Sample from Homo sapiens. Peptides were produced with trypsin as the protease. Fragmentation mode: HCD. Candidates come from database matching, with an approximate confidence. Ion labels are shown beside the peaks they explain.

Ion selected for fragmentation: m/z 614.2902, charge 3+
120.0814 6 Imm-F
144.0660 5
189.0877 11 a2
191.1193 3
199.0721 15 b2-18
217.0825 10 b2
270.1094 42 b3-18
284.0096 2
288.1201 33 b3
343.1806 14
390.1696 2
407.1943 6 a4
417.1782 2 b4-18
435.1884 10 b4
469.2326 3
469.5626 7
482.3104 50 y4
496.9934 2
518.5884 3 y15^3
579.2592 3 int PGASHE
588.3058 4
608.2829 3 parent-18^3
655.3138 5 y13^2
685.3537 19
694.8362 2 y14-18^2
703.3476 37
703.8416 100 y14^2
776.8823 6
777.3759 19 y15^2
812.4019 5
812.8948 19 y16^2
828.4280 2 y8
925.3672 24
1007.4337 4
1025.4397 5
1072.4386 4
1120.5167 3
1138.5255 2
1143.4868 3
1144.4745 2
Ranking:
1. DTAFPGASHESSGN[+0.9840]PPLR	0.90
Bond coverage: 6 of 17; Organism: Homo sapiens; Observed mass: 1839.849 Da; Residues whose order the peaks leave open: D1-T2, G6-E10, S11-N14, P15-R18